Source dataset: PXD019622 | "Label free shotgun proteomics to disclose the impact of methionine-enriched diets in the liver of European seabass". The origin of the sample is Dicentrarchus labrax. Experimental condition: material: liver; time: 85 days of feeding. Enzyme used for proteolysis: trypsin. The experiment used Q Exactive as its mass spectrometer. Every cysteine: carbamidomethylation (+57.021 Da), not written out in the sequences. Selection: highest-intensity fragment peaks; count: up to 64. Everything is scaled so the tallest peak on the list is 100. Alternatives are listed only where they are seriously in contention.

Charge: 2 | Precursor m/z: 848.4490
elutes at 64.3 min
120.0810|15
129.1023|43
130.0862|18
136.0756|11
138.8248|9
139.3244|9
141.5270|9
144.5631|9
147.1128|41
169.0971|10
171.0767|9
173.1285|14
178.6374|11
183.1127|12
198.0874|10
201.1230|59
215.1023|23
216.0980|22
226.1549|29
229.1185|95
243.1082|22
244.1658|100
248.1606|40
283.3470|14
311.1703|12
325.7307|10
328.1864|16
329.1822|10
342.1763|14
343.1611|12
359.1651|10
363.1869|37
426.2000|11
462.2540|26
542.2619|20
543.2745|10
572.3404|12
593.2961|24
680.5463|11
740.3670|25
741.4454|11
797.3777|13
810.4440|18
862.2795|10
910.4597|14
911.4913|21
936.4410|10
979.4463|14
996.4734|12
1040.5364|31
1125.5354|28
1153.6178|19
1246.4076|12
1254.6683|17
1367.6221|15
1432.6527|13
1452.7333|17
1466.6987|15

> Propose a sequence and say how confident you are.
VDLNTLETTHTNIPK
Est. probability: 0.99

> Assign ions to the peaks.
| m/z | ion |
|---|---|
| 129.1023 | y1-H2O |
| 130.0862 | y1-NH3 |
| 147.1128 | y1 |
| 215.1023 | b2 |
| 226.1549 | y2-H2O |
| 244.1658 | y2 |
| 311.1703 | int LNT-H2O |
| 328.1864 | b3 |
| 329.1822 | int LNT |
| 343.1611 | int DLN |
| 543.2745 | b5 |
| 572.3404 | y5 |
| 810.4440 | y7 |
| 911.4913 | y8 |
| 1040.5364 | y9 |
| 1153.6178 | y10 |
| 1254.6683 | y11 |
| 1452.7333 | b13 |
Probably mixed in: VEVNQEQQFMVDTK/2 at m/z 847.91, with b2 229.1185, y2 248.1606, y3 363.1869, y4 462.2540, y5 593.2961, y6 740.3670, y11 1367.6221, y12 1466.6987